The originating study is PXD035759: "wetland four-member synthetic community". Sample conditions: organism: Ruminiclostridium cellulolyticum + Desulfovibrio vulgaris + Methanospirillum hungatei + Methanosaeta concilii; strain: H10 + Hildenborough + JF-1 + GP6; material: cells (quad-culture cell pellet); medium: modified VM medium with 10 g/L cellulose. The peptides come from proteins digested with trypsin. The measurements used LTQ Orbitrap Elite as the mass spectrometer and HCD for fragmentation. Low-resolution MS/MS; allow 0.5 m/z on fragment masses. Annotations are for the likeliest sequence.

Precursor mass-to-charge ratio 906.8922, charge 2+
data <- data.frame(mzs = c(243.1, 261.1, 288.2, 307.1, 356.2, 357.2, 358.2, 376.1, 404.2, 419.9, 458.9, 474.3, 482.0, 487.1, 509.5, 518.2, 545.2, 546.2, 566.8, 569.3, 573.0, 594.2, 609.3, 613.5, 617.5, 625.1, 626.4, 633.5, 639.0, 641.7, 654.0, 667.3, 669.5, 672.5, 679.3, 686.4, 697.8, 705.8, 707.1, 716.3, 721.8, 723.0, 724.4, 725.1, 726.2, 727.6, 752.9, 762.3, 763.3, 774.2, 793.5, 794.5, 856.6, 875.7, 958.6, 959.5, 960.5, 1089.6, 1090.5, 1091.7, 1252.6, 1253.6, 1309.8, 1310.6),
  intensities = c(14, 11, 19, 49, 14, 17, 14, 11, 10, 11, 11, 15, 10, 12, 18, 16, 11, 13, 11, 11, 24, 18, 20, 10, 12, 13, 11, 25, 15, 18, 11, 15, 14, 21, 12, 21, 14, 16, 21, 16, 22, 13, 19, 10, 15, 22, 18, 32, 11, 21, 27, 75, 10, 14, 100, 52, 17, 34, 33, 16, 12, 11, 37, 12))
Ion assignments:
y4 404.2
y5 +N 518.2
y6 +D 633.5
y7 +E 762.3
y9 +PV 958.6
y10 +M 1089.6
y11 +Y 1252.6
y12 +G 1309.8
b2 +LE 243.1
b3 +N 357.2
b6 +M(ox)GY 724.4
y7+i 763.3
y9+i 959.5
y11+i 1253.6
y12+i 1310.6
Likeliest peptide: LENM(ox)GYMPVEDNAGEK
Assignment confidence: near certain, 99%
Other possibilities: none close
Modified residues: oxidation on M4
Monoisotopic mass: 1811.7706 Da
Mass error: -0.4 ppm
Explained intensity: 32%
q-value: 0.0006
Protein: Peptidase T-like protein (Ccel_2277, B8I4W0)
Taxon: Ruminiclostridium cellulolyticum
Observed mass: 1811.770 Da
Stretches of unproven order: L1-E2, P8-V9, A13-K16